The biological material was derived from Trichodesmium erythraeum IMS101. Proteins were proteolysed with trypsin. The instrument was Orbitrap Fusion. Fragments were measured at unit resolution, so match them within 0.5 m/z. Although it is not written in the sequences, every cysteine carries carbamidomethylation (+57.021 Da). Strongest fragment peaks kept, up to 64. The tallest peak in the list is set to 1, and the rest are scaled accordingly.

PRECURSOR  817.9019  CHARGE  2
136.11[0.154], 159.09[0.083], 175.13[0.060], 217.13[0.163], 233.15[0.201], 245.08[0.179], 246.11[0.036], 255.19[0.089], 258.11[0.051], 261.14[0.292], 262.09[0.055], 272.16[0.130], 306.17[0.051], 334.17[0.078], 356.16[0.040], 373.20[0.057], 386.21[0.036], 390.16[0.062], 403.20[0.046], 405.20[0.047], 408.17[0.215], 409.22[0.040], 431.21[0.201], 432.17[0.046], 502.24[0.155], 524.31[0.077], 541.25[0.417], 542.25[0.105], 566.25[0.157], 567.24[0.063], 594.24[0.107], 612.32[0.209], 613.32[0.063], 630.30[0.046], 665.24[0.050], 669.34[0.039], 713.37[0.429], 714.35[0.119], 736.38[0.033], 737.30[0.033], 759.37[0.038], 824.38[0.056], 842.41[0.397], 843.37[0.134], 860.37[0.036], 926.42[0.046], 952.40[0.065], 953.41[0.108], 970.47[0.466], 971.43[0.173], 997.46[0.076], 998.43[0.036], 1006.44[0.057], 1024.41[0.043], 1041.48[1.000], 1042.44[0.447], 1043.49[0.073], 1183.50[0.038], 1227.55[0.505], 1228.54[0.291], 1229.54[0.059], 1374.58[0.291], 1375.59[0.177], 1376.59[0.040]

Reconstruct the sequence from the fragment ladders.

Precursor m/z 817.9019, charge 2+, neutral mass 1633.789 Da.

y series read C-terminus first; origin at water plus a proton (19.018):
y1 175.13: +156.11 = R
y2 272.16: +97.03 = P
y3 373.20: +101.04 = T
y5 541.25: +168.05 = a gap, perhaps A + P
y6 612.32: +71.07 = A
y7 713.37: +101.05 = T
y8 842.41: +129.04 = E
y9 970.47: +128.06 = K/Q
y10 1041.48: +71.01 = A
y11 1227.55: +186.07 = W
y12 1374.58: +147.03 = F
From the last y ion up to MH+: 260.22 = a gap, perhaps E + M, or F + L/I, or L/I + M(+15.99), or P + Y

For the b series, read from the N-terminus and start from a proton (1.007):
b2 261.14: +260.13 = a gap, perhaps E + M, or F + L/I, or L/I + M(+15.99), or P + Y
b3 408.17: +147.03 = F
b4 594.24: +186.07 = W
b5 665.24: +71.00 = A

Result: (260.13 Da)FWA(K/Q)ETA(168.05 Da)TPR, incomplete where a mass is shown.

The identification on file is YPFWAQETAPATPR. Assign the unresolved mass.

YP accounts for the 260.13 gap (calc. 260.116).
PA accounts for the 168.05 gap (calc. 168.090).
Its calculated mass is 1633.789 Da, and the precursor gives 1633.789.

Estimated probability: 0.99
Assignments: 159.09 [imm W], 175.13 [y1], 233.15 [a2], 255.19 [y2-17], 261.14 [b2], 272.16 [y2], 356.16 [y3-17], 373.20 [y3], 390.16 [b3-18], 408.17 [b3], 409.22 [b3 isotope], 524.31 [y5-17], 541.25 [y5], 542.25 [y5 isotope], 566.25 [a4], 594.24 [b4], 612.32 [y6], 613.32 [y6 isotope], 665.24 [b5], 713.37 [y7], 714.35 [y7 isotope], 736.38 [y13^2], 824.38 [y8-18], 842.41 [y8], 843.37 [y8 isotope], 952.40 [y9-18], 953.41 [y9-17], 970.47 [y9], 971.43 [y9 isotope], 1006.44 [b8-17], 1024.41 [y10-17], 1041.48 [y10], 1042.44 [y10 isotope], 1227.55 [y11], 1228.54 [y11 isotope], 1374.58 [y12], 1375.59 [y12 isotope]